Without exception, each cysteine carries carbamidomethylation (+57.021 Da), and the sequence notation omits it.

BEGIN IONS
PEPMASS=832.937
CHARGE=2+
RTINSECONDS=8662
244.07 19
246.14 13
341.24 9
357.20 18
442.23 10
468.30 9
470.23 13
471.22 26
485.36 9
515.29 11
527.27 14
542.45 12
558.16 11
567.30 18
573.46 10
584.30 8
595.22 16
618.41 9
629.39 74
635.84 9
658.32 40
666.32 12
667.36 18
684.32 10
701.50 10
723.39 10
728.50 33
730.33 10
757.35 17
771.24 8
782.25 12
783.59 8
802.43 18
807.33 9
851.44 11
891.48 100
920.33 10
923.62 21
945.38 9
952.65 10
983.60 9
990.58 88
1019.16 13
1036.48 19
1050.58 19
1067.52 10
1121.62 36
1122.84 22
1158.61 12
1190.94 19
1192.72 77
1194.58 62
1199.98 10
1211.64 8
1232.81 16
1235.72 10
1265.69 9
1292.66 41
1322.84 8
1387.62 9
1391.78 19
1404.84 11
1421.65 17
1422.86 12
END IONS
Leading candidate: CIVGNMVYVSGQLPK - firm, 99%
Modifications: only the fixed ones | Monoisotopic mass: 1663.8426 Da | Bond coverage: 12 of 14 | Protein match: Endoribonuclease L-PSP (Pb5), putative (CGC20_18475, A0A3Q8ICF3) | Position in protein: 30-44 | Order not shown by the fragments: C1-I2, P14-K15
Peak labels: {"y2": 244.07, "y3": 357.20, "y4": 485.36, "y5": 542.45, "y6": 629.39, "y7": 728.50, "y8": 891.48, "y9": 990.58, "y10": 1121.62, "y11": 1235.72, "y11²⁺": 618.41, "y12": 1292.66, "y13": 1391.78, "b9": 1036.48, "b13": 1421.65, "y4-NH3": 468.30, "b5-NH3": 527.27, "b6-NH3": 658.32, "b7-NH3": 757.35, "b8-NH3": 920.33, "a2": 246.14}

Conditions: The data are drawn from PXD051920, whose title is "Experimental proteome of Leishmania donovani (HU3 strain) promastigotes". The sample derives from Leishmania donovani. Sample details: strain: HU3; material: promastigote cells; time: mid-logarithmic growth phase; medium: RPMI with 10% fetal bovine serum and hemin. Digestion of the proteins employed trypsin. Note that the instrument was LTQ Orbitrap Velos. Low-resolution MS/MS; allow 0.5 m/z on fragment masses.